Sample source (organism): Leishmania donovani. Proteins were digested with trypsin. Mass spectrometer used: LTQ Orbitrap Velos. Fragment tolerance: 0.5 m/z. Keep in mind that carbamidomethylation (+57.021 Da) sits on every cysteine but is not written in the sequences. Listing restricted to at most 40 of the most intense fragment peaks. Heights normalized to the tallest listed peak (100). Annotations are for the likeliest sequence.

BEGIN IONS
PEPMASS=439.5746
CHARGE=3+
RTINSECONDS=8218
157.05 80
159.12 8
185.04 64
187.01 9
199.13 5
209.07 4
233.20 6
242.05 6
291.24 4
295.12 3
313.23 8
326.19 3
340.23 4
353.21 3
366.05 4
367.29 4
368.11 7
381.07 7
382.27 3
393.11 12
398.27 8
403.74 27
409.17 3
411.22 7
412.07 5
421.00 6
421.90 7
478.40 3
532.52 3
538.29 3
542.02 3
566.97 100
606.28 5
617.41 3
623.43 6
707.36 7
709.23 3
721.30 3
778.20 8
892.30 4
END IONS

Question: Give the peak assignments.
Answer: 707.36 y5, 778.20 y6 +A, 538.29 y9++ +AII, 566.97 y10++ +G, 623.43 y11++ +L, 185.04 b2 +AL, 242.05 b3 +G, 313.23 b4 +A, 295.12 b4-H2O, 157.05 a2

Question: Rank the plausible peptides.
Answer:
#1 ALGAIIAMYEHK (99%)

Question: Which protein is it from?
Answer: Glucose-6-phosphate isomerase (pgi, Q3C164), residues 536 to 547.

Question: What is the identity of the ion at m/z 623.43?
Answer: m/z 623.43, ion y11++, the last 11 residues (LGAIIAMYEHK), charge 2+.